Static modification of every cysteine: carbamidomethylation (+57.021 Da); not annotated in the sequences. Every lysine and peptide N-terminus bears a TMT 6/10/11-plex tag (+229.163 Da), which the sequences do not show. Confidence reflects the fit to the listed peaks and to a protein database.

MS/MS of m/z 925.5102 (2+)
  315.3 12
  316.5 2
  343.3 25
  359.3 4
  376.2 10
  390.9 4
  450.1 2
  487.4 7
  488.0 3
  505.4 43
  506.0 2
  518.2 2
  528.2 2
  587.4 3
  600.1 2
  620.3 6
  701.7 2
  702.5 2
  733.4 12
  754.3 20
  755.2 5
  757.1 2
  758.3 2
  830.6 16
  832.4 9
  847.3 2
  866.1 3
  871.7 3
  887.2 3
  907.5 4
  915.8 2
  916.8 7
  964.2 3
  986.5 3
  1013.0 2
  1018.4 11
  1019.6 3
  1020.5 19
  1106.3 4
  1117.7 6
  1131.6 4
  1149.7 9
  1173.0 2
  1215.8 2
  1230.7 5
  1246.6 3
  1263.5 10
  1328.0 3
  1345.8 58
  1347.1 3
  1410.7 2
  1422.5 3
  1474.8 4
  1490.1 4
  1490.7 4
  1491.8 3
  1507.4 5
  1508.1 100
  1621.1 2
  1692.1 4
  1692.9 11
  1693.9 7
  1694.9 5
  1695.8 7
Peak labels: y1 +K (376.2) | y2 +E (505.4) | y3 +D (620.3) | y4 +L (733.4) | y5 +V (832.4) | y7 +GM (1020.5) | y8 +E (1149.7) | y9 +N (1263.5) | y10 +F (1410.7) | y11 +P (1508.1) | y11++ (754.3) | b1 +L (343.3) | b3 +PF (587.4) | b5 +NE (830.6) | b7 +GM (1018.4) | b8 +V (1117.7) | b9 +L (1230.7) | b10 +D (1345.8) | b11 +E (1474.8) | y1-NH3 (359.3) | y2-H2O (487.4) | y8-H2O (1131.6) | y9-NH3 (1246.6) | y11-NH3 (1490.7) | a1 (315.3) | b7 isotope (1019.6) | y11-NH3 isotope (1491.8)
Proposed sequence: LPFNEGMVLDEK
How sure: 99%
Other contenders: none found
Modified residues: only the fixed ones
Chemical formula: C78[13C]8H138N16[15N]2O24S
Calculated mass: 1849.0061 Da
Precursor mass error: -0.1 ppm
Explained intensity: 76%
Cleavages seen: 10 of 11
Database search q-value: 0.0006
From protein: ATP-binding cassette sub-family B member 10, mitochondrial (Abcb10, Q9JI39)
Organism: Mus musculus
Order not shown by the fragments: G6-M7

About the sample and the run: Organisms in this study: Homo sapiens and Mus musculus. Sample conditions: material: sorted blood reticulocytes; method: TMT multiplexed, SPS-MS3 with FAIMS; fraction: BPRP fraction 08. Proteins were proteolysed with trypsin. The experiment used CID for fragmentation. The fragment scans are low resolution (about ±0.5 m/z).